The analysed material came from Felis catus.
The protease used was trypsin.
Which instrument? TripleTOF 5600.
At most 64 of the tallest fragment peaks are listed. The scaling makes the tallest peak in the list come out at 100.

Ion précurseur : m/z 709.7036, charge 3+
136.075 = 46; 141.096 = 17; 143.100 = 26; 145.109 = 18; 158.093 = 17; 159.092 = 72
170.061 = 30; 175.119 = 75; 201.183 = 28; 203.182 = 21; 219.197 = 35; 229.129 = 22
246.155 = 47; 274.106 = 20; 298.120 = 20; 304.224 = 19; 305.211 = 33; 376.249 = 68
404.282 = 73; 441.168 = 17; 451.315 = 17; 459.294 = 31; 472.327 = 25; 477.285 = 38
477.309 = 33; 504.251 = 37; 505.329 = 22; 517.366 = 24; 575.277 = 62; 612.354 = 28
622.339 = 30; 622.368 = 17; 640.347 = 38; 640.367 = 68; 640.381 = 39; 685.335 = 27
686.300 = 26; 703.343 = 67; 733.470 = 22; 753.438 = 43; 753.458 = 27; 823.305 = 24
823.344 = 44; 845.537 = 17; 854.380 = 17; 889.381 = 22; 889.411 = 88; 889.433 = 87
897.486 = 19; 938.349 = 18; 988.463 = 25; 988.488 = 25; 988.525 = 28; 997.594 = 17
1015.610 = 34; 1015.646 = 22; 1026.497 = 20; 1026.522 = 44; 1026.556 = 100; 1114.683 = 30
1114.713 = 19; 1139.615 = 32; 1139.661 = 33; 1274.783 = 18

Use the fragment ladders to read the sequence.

From precursor m/z 709.7036 and charge 3+, the neutral mass comes to 2126.089 Da.

y ions read from the C-terminal end; the starting point is water plus a proton (19.018):
y1 175.119: +156.101 = R
y2 246.155: +71.036 = A
y4 504.251: +258.096 = perhaps E + E
y5 575.277: +71.026 = A
y6 703.343: +128.066 = Q
y7 889.411: +186.068 = W
y8 988.488: +99.077 = V
Remainder from the last y ion to MH+: 1138.61 = an unresolved gap

The b series goes from the N-terminus, and its starting value is a proton (1.007):
b1 376.249: +375.242 = A with the terminal +304.21
b3 640.367: +264.118 = a gap consistent with T + Y
b4 753.438: +113.071 = L/I
b6 897.486: +144.048 = a gap consistent with G + S
b8 1139.615: +242.129 = a gap consistent with E + L/I

What the steps support is [iTRAQ8plex]-A{264.118}L{144.048}{242.129}VWQA{258.096}AR; they leave the rest open. L is written for L/I.

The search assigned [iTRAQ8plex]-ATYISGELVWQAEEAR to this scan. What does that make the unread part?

264.118 = TY (calculated 264.111)
144.048 = SG (calculated 144.053)
242.129 = EL (calculated 242.127)
258.096 = EE (calculated 258.085)
Total: 2126.095 Da calculated, 2126.089 Da from the precursor.

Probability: 99%
Assignments: 136.075 = Y immonium, 158.093 = y1-NH3, 159.092 = W immonium, 175.119 = y1, 229.129 = y2-NH3, 246.155 = y2, 305.211 = tag ion, 376.249 = b1, 459.294 = b2-H2O, 504.251 = y4, 575.277 = y5, 612.354 = a3, 622.339 = b3-H2O, 640.367 = b3, 685.335 = y6-H2O, 686.300 = y6-NH3, 703.343 = y6, 753.438 = b4, 889.411 = y7, 897.486 = b6, 988.488 = y8, 1026.556 = b7, 1139.615 = b8